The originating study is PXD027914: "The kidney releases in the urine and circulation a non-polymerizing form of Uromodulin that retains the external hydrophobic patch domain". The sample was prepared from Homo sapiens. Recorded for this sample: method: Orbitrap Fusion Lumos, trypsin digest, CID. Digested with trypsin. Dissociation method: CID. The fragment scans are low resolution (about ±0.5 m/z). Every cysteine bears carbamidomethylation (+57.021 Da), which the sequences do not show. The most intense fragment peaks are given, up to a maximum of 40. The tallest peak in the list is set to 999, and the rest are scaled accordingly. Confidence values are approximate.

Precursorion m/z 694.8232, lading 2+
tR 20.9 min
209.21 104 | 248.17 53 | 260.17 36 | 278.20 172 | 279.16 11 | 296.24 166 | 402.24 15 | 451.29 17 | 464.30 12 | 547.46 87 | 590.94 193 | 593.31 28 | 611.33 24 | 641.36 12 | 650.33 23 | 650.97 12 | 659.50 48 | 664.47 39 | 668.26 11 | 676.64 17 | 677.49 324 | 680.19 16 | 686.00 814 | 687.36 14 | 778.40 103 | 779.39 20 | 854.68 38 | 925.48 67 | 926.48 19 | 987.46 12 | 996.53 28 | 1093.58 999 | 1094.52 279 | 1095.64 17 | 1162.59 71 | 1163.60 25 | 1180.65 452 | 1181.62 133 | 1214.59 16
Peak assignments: 778.40 is y6, 925.48 is y7, 996.53 is y8, 1093.58 is y9, 547.46 is y9^2, 1180.65 is y10, 590.94 is y10^2, 659.50 is y11^2, 209.21 is b2, 296.24 is b3, 464.30 is b5, 611.33 is b6, 987.46 is b9, 1214.59 is b11, 1162.59 is y10-H2O, 650.33 is y11-H2O^2, 278.20 is b3-H2O, 593.31 is b6-H2O, 686.00 is precursor-H2O^2, 779.39 is y6 iso1, 926.48 is y7 iso1, 1094.52 is y9 iso1, 1181.62 is y10 iso1
Peptide: AHSPAFSCEQVR (confidence 99%)
Modified residues: only the fixed ones | Monoisotopic mass: 1387.6303 Da | Intensity explained: 85% | Bond coverage: 8 of 11 | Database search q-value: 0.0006 | Peptide ends: one end was not made by the enzyme | Order taken from the database: S7-E9, Q10-V11